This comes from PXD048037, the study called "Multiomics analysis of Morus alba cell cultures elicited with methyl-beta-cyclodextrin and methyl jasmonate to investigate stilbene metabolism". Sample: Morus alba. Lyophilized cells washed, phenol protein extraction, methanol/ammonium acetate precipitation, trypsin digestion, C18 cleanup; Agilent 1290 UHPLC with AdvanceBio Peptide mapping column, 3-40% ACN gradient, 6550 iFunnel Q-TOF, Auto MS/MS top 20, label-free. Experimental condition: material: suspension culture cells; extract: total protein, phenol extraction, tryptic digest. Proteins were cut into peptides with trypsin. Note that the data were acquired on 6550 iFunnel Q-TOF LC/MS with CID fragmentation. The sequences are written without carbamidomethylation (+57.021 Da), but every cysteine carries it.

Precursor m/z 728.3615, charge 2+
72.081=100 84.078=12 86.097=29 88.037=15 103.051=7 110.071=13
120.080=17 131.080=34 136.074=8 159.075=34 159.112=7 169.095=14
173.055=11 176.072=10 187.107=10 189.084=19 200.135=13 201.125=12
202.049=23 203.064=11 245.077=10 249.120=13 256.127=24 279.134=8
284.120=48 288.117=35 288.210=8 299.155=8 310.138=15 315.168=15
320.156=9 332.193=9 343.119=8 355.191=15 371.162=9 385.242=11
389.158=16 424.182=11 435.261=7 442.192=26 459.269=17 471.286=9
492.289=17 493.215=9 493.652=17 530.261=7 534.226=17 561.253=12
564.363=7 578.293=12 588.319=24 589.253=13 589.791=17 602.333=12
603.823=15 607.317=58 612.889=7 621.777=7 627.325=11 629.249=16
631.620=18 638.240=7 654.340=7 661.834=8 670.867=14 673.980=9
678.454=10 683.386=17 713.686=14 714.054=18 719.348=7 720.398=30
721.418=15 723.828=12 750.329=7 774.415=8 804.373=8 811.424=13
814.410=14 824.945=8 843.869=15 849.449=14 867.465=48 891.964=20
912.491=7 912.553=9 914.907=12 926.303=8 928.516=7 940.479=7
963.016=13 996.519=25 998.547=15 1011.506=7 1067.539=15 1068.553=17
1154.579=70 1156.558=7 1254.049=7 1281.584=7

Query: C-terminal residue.
R (arginine).

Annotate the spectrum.
435.26 is y3 +FLR, 492.29 is y4 +G, 607.32 is y5 +D, 720.40 is y6 +L, 867.47 is y7 +F, 996.52 is y8 +E, 1067.54 is y9 +A, 1154.58 is y10 +S, 627.33 is y11^2 +V, 203.06 is b2 +DS, 389.16 is b4 +VS, 589.25 is b6 +AE, 1281.58 is b12, 849.45 is y7-H2O, 661.83 is y12-H2O^2, 284.12 is b3-H2O, 371.16 is b4-H2O, 442.19 is b5-H2O, 88.04 is a1, 719.35 is parent-H2O^2, 288.12 is internal SAE, 72.08 is V immonium, 86.10 is L/I immonium, 120.08 is F immonium

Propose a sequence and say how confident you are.
DSVSAEFLDGFLR [secure, 99%]

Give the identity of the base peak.
The signal at m/z 72.081 is annotated V immonium: the immonium ion of valine.

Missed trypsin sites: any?
There are none.